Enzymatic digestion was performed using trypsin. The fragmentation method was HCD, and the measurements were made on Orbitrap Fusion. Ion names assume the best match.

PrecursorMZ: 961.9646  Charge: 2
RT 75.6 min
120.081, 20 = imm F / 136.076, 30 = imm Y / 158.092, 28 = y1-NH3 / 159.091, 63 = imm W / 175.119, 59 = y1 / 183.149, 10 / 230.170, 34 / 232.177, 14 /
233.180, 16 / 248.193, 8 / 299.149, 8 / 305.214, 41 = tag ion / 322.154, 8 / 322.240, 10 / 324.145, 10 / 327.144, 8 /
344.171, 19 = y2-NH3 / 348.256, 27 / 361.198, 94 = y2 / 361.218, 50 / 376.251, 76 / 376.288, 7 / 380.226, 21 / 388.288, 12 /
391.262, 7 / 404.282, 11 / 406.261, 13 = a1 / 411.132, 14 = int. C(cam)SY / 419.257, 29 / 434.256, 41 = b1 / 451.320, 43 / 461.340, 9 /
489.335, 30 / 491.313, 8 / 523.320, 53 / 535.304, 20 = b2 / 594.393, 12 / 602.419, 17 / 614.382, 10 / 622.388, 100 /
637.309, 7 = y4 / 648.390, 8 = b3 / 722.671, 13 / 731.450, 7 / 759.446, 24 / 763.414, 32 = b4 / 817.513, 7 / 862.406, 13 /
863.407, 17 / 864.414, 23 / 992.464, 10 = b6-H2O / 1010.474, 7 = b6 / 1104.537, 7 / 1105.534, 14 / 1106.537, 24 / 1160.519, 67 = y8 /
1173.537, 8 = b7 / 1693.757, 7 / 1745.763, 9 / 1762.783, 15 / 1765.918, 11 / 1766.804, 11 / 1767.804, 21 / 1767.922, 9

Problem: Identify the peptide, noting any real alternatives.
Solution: (tmtpro)-ETLDC(cam)SYLFEWR
Chance of being right: 99%
Apparently also in the isolation window: (tmtpro)-AILVDLEPGTMDSVR, charge 2, m/z 960.52; its peaks: y3 361.218, b2 489.335, b3 602.419, y8 862.406, y10 1104.537